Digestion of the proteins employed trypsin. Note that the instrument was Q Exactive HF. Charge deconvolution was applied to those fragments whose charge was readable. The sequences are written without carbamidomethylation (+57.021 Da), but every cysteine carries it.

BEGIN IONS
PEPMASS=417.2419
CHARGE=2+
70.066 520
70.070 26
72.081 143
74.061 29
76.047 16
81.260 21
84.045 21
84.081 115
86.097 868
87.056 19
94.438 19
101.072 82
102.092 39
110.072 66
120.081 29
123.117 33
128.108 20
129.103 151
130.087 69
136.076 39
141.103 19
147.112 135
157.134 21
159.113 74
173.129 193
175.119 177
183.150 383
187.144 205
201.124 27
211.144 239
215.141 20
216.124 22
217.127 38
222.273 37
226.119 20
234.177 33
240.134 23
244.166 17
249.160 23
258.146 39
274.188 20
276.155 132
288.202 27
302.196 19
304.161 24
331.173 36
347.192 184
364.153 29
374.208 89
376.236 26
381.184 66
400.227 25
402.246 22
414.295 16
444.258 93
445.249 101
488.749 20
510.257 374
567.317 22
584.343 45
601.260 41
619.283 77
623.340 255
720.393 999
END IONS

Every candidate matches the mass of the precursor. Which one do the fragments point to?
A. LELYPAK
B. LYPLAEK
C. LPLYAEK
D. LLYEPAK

Option C. Matched fragment ions of the b and y series: 2 for A, 5 for B, 7 for C and 3 for D.

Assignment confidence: 99%
Explained peaks:
y_1+: 147.112
y_2+: 276.155
y_3+: 347.192
y_4+: 510.257
y_5+: 623.340
y_6+: 720.393
b_2+: 211.144
y_1-H2O+: 129.103
y_1-NH3+: 130.087
y_2-H2O+: 258.146
a_2+: 183.150
int YAE: 364.153
int PLY: 374.208
P immonium: 70.066
E-H2O immonium: 84.045
K-NH3 immonium: 84.081
L/I immonium: 86.097
Y immonium: 136.076